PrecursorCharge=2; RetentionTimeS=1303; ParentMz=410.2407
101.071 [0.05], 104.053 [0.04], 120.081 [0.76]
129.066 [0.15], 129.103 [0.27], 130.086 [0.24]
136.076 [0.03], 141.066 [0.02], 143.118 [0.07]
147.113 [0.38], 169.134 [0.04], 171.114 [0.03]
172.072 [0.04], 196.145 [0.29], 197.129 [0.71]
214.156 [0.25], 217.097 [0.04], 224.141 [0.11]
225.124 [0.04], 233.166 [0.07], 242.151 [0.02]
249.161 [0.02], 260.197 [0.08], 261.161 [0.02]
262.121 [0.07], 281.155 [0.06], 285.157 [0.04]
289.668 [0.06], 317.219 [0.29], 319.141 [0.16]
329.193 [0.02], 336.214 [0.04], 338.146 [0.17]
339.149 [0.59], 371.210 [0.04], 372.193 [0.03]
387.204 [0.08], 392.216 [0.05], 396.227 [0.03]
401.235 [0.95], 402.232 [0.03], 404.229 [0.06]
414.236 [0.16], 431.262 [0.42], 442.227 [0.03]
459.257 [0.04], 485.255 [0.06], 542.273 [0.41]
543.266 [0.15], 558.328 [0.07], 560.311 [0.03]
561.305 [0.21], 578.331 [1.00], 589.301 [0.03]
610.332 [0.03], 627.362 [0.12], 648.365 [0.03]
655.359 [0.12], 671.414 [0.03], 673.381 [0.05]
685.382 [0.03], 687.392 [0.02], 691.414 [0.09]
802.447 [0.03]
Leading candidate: QIFNGLK
Chance of being right: 0.99
Could also be: none found
Mods: none; Monoisotopic mass: 818.4650 Da; Error: +2.2 ppm; Intensity explained: 68%; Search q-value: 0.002; Protein: Gamma-glutamyl:cysteine ligase YbdK (ATP-grasp superfamily) (MMP0437, Q6M035); Observed mass: 818.467 Da; Peptide ends: one end was not made by the enzyme; Stretches of unproven order: none
Peaks accounted for:
101.071 → a1+
120.081 → Imm-F
129.103 → y1-H2O+
130.086 → y1-NH3+
143.118 → internal GL-CO
147.113 → y1+
171.114 → internal GL
172.072 → internal NG
214.156 → a2+
224.141 → b2-H2O+
225.124 → b2-NH3+
233.166 → internal IF-CO
242.151 → b2+
260.197 → y2+
261.161 → internal IF
262.121 → internal FN
281.155 → y5-NH3++
285.157 → internal NGL
289.668 → y5++
317.219 → y3+
319.141 → internal FNG
371.210 → b3-H2O+
372.193 → b3-NH3+
401.235 → precursor-H2O++
414.236 → y4-NH3+
431.262 → y4+
485.255 → b4-H2O+
542.273 → b5-H2O+
561.305 → y5-NH3+
578.331 → y5+
655.359 → b6-H2O+
691.414 → y6+

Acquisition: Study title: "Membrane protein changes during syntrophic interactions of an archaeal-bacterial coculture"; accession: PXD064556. The study covers Nitratidesulfovibrio vulgaris str. Hildenborough and Methanococcus maripaludis S2. Experimental condition: treatment: monoculture; material: whole cells; medium: CCMA medium, anaerobic, 37 °C; time: stationary phase. The proteins were cleaved with trypsin. Acquisition: HCD on Orbitrap Exploris 480.